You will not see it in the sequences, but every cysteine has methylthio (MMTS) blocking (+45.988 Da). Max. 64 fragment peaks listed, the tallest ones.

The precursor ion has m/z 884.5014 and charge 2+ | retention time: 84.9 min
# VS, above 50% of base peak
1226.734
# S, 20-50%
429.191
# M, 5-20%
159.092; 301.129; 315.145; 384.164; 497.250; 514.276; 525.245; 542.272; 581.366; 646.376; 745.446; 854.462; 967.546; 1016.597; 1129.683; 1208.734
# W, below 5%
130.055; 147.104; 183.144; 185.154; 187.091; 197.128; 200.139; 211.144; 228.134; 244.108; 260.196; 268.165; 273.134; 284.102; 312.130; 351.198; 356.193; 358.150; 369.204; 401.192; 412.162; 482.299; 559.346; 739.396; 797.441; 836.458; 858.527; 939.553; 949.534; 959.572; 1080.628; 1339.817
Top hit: AGWNIPIGTLVSEGILK [0.99]
Monoisotopic mass: 1766.9931 Da | Intensity explained: 78% | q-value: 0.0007 | Peptide ends: one end was not made by the enzyme
Fragment matches:
260.20  y2
559.35  y5
646.38  y6
745.45  y7
858.53  y8
959.57  y9
1016.60  y10
1129.68  y11
1226.73  y12
1339.82  y13
315.15  b3
429.19  b4
542.27  b5
1208.73  y12-H2O
412.16  b4-NH3
525.25  b5-NH3
401.19  a4
514.28  a5
200.14  int NI-CO
211.14  int IP
228.13  int NI
244.11  int GW
268.17  int PIG
273.13  int WN-CO
301.13  int WN
358.15  int GWN
482.30  int PIGTL
581.37  int PIGTLV
159.09  W immonium

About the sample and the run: organism=Acipenser baerii. Peptides were produced with trypsin as the protease. The mass spectrometer was Orbitrap Exploris 480.